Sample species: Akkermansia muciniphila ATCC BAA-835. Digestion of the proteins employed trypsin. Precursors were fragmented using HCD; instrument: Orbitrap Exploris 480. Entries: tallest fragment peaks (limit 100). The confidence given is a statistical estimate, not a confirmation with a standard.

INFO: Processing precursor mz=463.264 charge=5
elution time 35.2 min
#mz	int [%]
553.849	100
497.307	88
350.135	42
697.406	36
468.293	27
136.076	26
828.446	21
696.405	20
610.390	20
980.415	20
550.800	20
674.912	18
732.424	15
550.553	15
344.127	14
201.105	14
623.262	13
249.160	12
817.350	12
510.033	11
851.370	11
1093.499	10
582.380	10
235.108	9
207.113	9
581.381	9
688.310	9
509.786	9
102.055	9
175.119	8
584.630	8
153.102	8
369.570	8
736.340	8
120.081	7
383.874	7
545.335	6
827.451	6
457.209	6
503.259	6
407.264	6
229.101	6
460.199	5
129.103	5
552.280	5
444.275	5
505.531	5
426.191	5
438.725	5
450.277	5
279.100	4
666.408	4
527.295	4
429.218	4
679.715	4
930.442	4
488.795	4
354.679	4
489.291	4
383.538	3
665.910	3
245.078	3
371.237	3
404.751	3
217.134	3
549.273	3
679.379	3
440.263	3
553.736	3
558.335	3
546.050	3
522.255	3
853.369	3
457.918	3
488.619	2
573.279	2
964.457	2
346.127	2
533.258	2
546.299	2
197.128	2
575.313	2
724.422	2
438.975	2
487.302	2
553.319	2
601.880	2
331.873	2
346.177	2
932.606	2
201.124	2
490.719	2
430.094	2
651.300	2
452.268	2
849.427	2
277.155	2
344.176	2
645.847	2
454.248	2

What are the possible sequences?
LYCRAEIDEILGKVRHLQR - 90%

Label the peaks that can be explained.
E immonium 102.055, Y immonium 136.076, y1 175.119, int(DE) 245.078, a2 249.160, b2 277.155, y8^3 331.873, y9^3 369.570, y6^2 404.751, y10^3 407.264, y11^3 450.277, int(CRAE) 460.199, y12^3 488.619, y8-NH3^2 488.795, y8^2 497.307, y9-NH3^2 545.335, y4 553.319, y9^2 553.849, y10-NH3^2 601.880, y10^2 610.390, y11-H2O^2 665.910, y11-H2O^2 13C 666.408, y11^2 674.912, y17^3 679.379, y17^3 13C 679.715, y12^2 732.424, b6 736.340, b7 849.427, b8 964.457, b9 1093.499

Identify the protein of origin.
Argininosuccinate lyase (argH, B2UQD9), residues 119 to 137.

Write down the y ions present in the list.
y1, y4, y6, y8, y9, y10, y11, y12 and y17.

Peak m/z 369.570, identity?
m/z 369.570 represents y9^3, namely the last 9 residues (LGKVRHLQR), charge 3+.